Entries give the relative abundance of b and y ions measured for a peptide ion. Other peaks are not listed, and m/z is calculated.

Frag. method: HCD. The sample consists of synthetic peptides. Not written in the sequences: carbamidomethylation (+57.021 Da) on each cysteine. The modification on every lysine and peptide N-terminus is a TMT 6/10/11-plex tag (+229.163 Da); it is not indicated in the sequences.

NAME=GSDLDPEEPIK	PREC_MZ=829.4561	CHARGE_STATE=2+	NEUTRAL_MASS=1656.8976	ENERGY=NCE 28
No.	mass/charge	norm. int.	assignment
1	287.192	4	b1+
2	374.224	2	b2+
3	376.276	28	y1+
4	489.251	42	b3+
5	489.360	2	y2+
6	586.413	49	y3+
7	602.335	7	b4+
8	715.455	9	y4+
9	717.362	100	b5+
10	844.498	3	y5+
11	941.551	69	y6+
12	943.457	9	b7+
13	1056.578	3	y7+
14	1072.500	18	b8+
15	1169.661	5	y8+
16	1282.636	4	b10+
17	1284.688	3	y9+

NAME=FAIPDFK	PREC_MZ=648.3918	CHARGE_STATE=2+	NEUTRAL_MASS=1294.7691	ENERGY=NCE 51
No.	mass/charge	norm. int.	assignment
1	376.276	10	y1+
2	377.239	100	b1+
3	448.276	60	b2+
4	523.344	23	y2+
5	561.360	5	b3+
6	638.371	3	y3+
7	735.424	8	y4+
8	773.440	1	b5+

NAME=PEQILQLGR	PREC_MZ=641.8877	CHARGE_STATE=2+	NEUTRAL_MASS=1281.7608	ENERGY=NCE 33
No.	mass/charge	norm. int.	assignment
1	175.119	94	y1+
2	232.140	26	y2+
3	345.224	24	y3+
4	456.266	86	b2+
5	473.283	16	y4+
6	584.324	67	b3+
7	586.367	31	y5+
8	697.408	100	b4+
9	699.451	20	y6+
10	810.492	64	b5+
11	827.510	48	y7+
12	938.551	60	b6+
13	956.552	15	y8+
14	1051.635	16	b7+
15	1108.656	36	b8+

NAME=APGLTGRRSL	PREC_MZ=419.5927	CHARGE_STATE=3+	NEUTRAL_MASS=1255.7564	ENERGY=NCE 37
No.	mass/charge	norm. int.	assignment
1	132.102	2	y1+
2	219.134	2	y2+
3	294.682	1	y5++
4	301.207	50	b1+
5	345.206	2	y6++
6	375.235	4	y3+
7	398.260	4	b2+
8	430.259	2	y8++
9	441.772	2	b7++
10	455.282	100	b3+
11	478.785	16	y9++
12	568.366	15	b4+
13	689.405	1	y6+

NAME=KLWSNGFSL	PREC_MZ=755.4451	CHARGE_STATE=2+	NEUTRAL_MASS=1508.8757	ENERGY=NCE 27
No.	mass/charge	norm. int.	assignment
1	132.102	1	y1+
2	219.134	7	y2+
3	366.202	1	y3+
4	487.315	8	b4++
5	537.267	1	y5+
6	544.337	15	b5++
7	572.848	30	b6++
8	587.428	8	b1+
9	624.299	2	y6+
10	646.382	100	b7++
11	689.898	71	b8++
12	700.512	5	b2+
13	810.378	2	y7+
14	886.591	5	b3+
15	923.462	1	y8+
16	973.624	3	b4+
17	1087.666	2	b5+
18	1144.688	2	b6+
19	1291.756	1	b7+

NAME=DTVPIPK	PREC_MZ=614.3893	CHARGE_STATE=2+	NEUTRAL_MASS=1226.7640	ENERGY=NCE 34
No.	mass/charge	norm. int.	assignment
1	345.197	18	b1+
2	376.276	4	y1+
3	446.245	32	b2+
4	473.328	100	y2+
5	545.313	59	b3+
6	586.413	4	y3+
7	642.366	8	b4+
8	683.465	68	y4+
9	755.450	26	b5+
10	782.534	6	y5+
11	883.581	6	y6+

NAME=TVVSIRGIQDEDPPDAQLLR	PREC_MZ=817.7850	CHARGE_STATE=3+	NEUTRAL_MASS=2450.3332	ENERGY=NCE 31
No.	mass/charge	norm. int.	assignment
1	175.119	3	y1+
2	331.218	2	b1+
3	430.286	1	b2+
4	443.290	2	b6++
5	455.261	2	y8++
6	529.355	1	b3+
7	592.372	1	b9++
8	600.383	14	y5+
9	649.885	15	b10++
10	714.406	3	b11++
11	715.410	1	y6+
12	771.920	100	b12++
13	812.462	4	y7+
14	909.515	55	y8+
15	926.486	11	b15++
16	962.005	2	b16++
17	1024.542	2	y9+
18	1026.034	3	b17++
19	1061.069	1	y19++
20	1082.576	2	b18++
21	1139.118	1	b19++
22	1153.585	3	y10+
23	1542.833	1	b12+

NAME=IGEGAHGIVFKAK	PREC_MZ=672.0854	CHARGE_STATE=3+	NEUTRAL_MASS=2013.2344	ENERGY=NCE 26
No.	mass/charge	norm. int.	assignment
1	343.254	61	b1+
2	376.276	57	y1+
3	402.789	13	y3++
4	426.232	39	b7++
5	447.313	35	y2+
6	476.323	32	y4++
7	482.774	50	b8++
8	525.857	47	y5++
9	529.318	26	b3+
10	532.309	53	b9++
11	582.399	15	y6++
12	586.340	9	b4+
13	605.843	13	b10++
14	610.910	33	y7++
15	657.377	32	b5+
16	679.440	34	y8++
17	743.469	64	y10++
18	784.472	63	b11++
19	794.436	21	b6+
20	804.571	18	y3+
21	807.990	16	y11++
22	819.990	37	b12++
23	836.501	100	y12++
24	851.457	16	b7+
25	951.639	32	y4+
26	964.541	19	b8+
27	1050.708	20	y5+
28	1220.813	11	y7+

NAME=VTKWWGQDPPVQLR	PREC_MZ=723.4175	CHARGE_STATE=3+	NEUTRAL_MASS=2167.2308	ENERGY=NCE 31
No.	mass/charge	norm. int.	assignment
1	175.119	6	y1+
2	329.239	3	b1+
3	355.221	1	y6++
4	394.276	3	b3++
5	487.315	5	b4++
6	580.355	7	b5++
7	608.866	2	b6++
8	612.383	1	y5+
9	672.895	4	b7++
10	709.436	81	y6+
11	730.409	100	b8++
12	778.935	2	b9++
13	824.462	1	y7+
14	876.995	2	b11++
15	920.507	3	y13++
16	941.025	3	b12++
17	973.624	1	b4+
18	997.567	2	b13++
19	1009.543	3	y9+
20	1195.622	2	y10+
21	1459.810	1	b8+

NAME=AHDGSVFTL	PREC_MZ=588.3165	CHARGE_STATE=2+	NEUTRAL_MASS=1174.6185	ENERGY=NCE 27
No.	mass/charge	norm. int.	assignment
1	132.102	3	y1+
2	233.150	43	y2+
3	301.207	1	b1+
4	305.661	3	b4++
5	349.177	31	b5++
6	380.218	16	y3+
7	398.711	100	b6++
8	438.266	3	b2+
9	472.245	85	b7++
10	522.769	69	b8++
11	553.293	7	b3+
12	610.315	2	b4+
13	697.347	18	b5+
14	796.415	55	b6+
15	943.484	31	b7+

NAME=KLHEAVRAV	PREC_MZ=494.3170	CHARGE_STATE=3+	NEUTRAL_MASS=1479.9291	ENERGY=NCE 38
No.	mass/charge	norm. int.	assignment
1	118.086	20	y1+
2	189.123	25	y2+
3	294.218	70	b1++
4	350.760	40	b2++
5	419.289	75	b3++
6	483.810	100	b4++
7	515.330	75	y5+
8	519.329	85	b5++
9	568.863	80	b6++
10	644.373	70	y6+
11	781.432	50	y7+
12	894.516	40	y8+

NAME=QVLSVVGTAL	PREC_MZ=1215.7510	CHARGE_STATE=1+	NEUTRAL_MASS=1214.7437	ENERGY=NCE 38
No.	mass/charge	norm. int.	assignment
1	203.139	1	y2+
2	358.229	93	b1+
3	457.297	78	b2+
4	570.381	61	b3+
5	657.413	100	b4+
6	756.482	34	b5+
7	855.550	17	b6+
8	912.572	10	b7+
9	1013.619	4	b8+

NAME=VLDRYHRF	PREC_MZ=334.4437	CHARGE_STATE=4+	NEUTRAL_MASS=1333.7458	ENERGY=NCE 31
No.	mass/charge	norm. int.	assignment
1	166.086	6	y1+
2	230.127	5	y3++
3	260.142	5	y5+++
4	311.658	3	y4++
5	322.187	27	y2+
6	329.239	100	b1+
7	357.229	25	b4++
8	389.709	33	y5++
9	438.761	2	b5++
10	442.323	9	b2+
11	447.222	81	y6++
12	459.246	28	y3+
13	503.764	36	y7++
14	507.290	2	b6++
15	557.350	14	b3+
16	622.310	28	y4+

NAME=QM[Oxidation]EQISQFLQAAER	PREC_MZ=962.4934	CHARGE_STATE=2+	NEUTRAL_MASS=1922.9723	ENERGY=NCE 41
No.	mass/charge	norm. int.	assignment
1	175.119	96	y1+
2	304.162	9	y2+
3	358.229	100	b1+
4	375.199	15	y3+
5	446.236	27	y4+
6	505.264	9	b2+
7	574.294	16	y5+
8	634.307	11	b3+
9	687.378	16	y6+
10	762.365	27	b4+
11	834.447	17	y7+
12	875.449	12	b5+
13	962.481	24	b6+
14	1049.537	40	y9+
15	1090.540	5	b7+
16	1162.621	19	y10+
17	1237.608	3	b8+
18	1290.680	20	y11+
19	1419.723	14	y12+
20	1620.825	2	b12+